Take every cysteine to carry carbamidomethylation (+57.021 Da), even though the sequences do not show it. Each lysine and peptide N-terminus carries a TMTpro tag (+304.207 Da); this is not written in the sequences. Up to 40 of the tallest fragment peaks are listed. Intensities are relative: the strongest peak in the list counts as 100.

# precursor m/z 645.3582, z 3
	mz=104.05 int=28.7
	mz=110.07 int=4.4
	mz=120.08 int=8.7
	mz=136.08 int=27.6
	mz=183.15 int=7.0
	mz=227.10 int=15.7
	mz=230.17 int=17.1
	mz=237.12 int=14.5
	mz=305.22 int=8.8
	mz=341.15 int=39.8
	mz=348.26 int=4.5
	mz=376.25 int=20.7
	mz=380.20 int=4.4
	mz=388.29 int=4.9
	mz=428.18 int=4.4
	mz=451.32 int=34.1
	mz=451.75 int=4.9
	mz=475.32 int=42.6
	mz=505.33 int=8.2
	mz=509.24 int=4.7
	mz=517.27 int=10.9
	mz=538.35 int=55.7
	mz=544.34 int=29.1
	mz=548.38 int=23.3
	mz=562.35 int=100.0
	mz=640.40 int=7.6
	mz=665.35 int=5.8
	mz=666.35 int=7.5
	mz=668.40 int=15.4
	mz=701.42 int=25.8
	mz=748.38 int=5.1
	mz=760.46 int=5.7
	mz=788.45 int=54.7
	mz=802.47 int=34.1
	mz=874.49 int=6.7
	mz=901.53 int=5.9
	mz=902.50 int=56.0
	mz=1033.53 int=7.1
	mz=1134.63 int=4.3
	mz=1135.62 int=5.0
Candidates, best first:
1. AVSPENMVTYSK - 0.99
Chemical formula: C73[13C]14H142N16[15N]4O26S | Calculated monoisotopic mass: 1933.0476 Da | Precursor mass error: +2.7 ppm | Intensity explained: 78% | Bonds covered: 10 of 11 | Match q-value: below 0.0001 | Source protein: OX-2 membrane glycoprotein (Cd200, O54901) | Observed mass: 1933.053 Da | Order not fixed by the main ion series: P4-E5
Fragment matches:
	mz=104.05 int=28.7 <imm(M)>
	mz=110.07 int=4.4 <?>
	mz=120.08 int=8.7 <?>
	mz=136.08 int=27.6 <imm(Y)>
	mz=183.15 int=7.0 <?>
	mz=227.10 int=15.7 <int(PE)>
	mz=230.17 int=17.1 <?>
	mz=237.12 int=14.5 <?>
	mz=305.22 int=8.8 <cleaved tag>
	mz=341.15 int=39.8 <int(PEN)>
	mz=348.26 int=4.5 <a(1)>
	mz=376.25 int=20.7 <b(1)>
	mz=380.20 int=4.4 <?>
	mz=388.29 int=4.9 <?>
	mz=428.18 int=4.4 <int(SPEN)>
	mz=451.32 int=34.1 <y(1)>
	mz=451.75 int=4.9 <?>
	mz=475.32 int=42.6 <b(2)>
	mz=505.33 int=8.2 <?>
	mz=509.24 int=4.7 <?>
	mz=517.27 int=10.9 <?>
	mz=538.35 int=55.7 <y(2)>
	mz=544.34 int=29.1 <b(3)-18>
	mz=548.38 int=23.3 <?>
	mz=562.35 int=100.0 <b(3)>
	mz=640.40 int=7.6 <?>
	mz=665.35 int=5.8 <?>
	mz=666.35 int=7.5 <?>
	mz=668.40 int=15.4 <?>
	mz=701.42 int=25.8 <y(3)>
	mz=748.38 int=5.1 <?>
	mz=760.46 int=5.7 <a(5)>
	mz=788.45 int=54.7 <b(5)>
	mz=802.47 int=34.1 <y(4)>
	mz=874.49 int=6.7 <?>
	mz=901.53 int=5.9 <y(5)>
	mz=902.50 int=56.0 <b(6)>
	mz=1033.53 int=7.1 <b(7)>
	mz=1134.63 int=4.3 <?>
	mz=1135.62 int=5.0 <?>

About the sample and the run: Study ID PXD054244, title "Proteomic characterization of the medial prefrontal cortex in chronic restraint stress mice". organism=Mus musculus. Sample conditions: material: medial prefrontal cortex. Enzymatic digestion was performed using trypsin. Instrument: Orbitrap Fusion Lumos.